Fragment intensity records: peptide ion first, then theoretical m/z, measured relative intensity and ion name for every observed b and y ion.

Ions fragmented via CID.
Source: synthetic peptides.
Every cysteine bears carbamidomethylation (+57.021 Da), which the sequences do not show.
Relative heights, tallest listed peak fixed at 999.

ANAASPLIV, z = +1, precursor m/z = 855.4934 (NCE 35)
415.194 30 b5
441.307 509 y4
528.339 120 y5
599.376 20 y6
625.330 130 b7
670.413 30 y7
738.414 999 b8

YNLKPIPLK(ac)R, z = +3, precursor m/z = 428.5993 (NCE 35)
175.119 10 y1
278.114 999 b2
345.224 110 y2
365.218 270 b6^2
383.253 40 y6^2
391.198 50 b3
413.745 90 b7^2
447.300 80 y7^2
458.309 160 y3
470.287 30 b8^2
503.842 370 y8^2
519.293 10 b4
555.361 599 y4
560.864 150 y9^2
616.345 20 b5
729.429 280 b6
765.498 40 y6

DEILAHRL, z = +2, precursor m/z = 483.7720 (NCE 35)
245.077 589 b2
248.653 20 y4^2
288.203 130 y2
305.195 90 y5^2
340.174 20 b6^2
358.161 440 b3
361.737 480 y6^2
418.225 350 b7^2
425.262 450 y3
426.259 240 y7^2
471.245 90 b4
496.299 999 y4
542.282 50 b5
609.383 939 y5
679.341 60 b6
722.467 160 y6

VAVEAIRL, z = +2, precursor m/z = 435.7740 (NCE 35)
132.102 20 y1
171.113 450 b2
270.181 220 b3
288.203 230 y2
301.187 10 y5^2
350.721 999 y6^2
370.227 420 b7^2
386.240 90 y7^2
399.224 230 b4
401.287 300 y3
470.261 160 b5
472.324 519 y4
583.345 110 b6
601.367 779 y5
700.435 949 y6
739.446 120 b7
771.472 120 y7

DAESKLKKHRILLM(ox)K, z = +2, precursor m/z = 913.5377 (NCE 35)
403.146 100 b4
520.316 100 y4
597.341 50 b10^2
644.325 200 b6
755.984 250 y12^2
766.967 500 b13^2
772.420 400 b7
789.502 200 y6
820.506 200 y13^2
840.485 450 b14^2
856.024 999 y14^2
900.515 400 b8
926.560 500 y7
1054.655 250 y8
1182.750 250 y9
1193.675 100 b10
1295.834 100 y10
1306.759 150 b11
1419.843 200 b12